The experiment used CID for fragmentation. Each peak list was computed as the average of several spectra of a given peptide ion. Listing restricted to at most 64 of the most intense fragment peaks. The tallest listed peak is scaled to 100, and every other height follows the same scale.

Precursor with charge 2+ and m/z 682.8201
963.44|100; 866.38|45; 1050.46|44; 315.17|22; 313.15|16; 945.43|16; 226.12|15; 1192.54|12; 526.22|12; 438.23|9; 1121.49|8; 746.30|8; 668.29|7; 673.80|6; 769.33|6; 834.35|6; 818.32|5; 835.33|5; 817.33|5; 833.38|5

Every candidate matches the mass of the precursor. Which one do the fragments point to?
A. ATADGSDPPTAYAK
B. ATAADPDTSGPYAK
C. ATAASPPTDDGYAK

Answer: C
Ion matches (b and y): 2 for A, 4 for B and 9 for C.

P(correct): 0.99
Interpreted peaks:
438.23  y4
668.29  y6
769.33  y7
866.38  y8
963.44  y9
1050.46  y10
1121.49  y11
1192.54  y12
315.17  b4
945.43  y9-H2O
226.12  b3-H2O
673.80  parent-H2O²⁺